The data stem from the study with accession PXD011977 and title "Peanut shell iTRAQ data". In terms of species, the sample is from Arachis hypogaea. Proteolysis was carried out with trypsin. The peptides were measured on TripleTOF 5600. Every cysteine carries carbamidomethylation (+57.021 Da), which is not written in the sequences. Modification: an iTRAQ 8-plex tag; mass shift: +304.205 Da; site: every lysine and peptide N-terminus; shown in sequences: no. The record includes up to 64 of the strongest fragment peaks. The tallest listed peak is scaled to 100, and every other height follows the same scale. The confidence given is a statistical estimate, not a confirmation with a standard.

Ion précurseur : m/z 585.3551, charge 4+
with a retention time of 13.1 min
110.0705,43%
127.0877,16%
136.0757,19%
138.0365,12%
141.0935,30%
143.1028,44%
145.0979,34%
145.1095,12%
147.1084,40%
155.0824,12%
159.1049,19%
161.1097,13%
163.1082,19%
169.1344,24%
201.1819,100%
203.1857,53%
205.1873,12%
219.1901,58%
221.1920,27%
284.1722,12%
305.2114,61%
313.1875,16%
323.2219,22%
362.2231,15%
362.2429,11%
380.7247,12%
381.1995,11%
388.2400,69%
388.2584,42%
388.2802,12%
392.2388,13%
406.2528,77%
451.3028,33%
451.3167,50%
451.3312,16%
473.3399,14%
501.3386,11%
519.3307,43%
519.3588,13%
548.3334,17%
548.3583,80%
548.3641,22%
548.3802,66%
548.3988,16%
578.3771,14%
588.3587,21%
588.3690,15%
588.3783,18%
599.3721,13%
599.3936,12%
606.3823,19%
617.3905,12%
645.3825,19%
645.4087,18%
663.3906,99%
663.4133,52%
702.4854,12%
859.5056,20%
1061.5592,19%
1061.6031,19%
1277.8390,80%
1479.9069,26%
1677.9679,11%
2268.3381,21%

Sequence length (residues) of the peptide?
A total of 14 residues.

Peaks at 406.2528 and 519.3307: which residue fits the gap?
The spacing of 113.0779 matches leucine or isoleucine (L/I), whose residue mass is 113.0841.

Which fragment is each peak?
y1 +K = 451.3167, y2 +P = 548.3641, y6 = 1277.8390, y8 +SD = 1479.9069, b1 +T = 406.2528, b2 +I = 519.3307, b3 +S = 606.3823, b4 +G = 663.3906, b6 +PV = 859.5056, b8 +SD = 1061.5592, b11 +PSK = 1677.9679, b2-H2O = 501.3386, b3-H2O = 588.3690, b4-H2O = 645.3825, a3 = 578.3771, int. PSK = 617.3905, tag ion = 305.2114

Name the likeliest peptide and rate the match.
TISGPVSDPSKLPK, very strong, 99%

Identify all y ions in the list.
y1, y2, y6 and y8.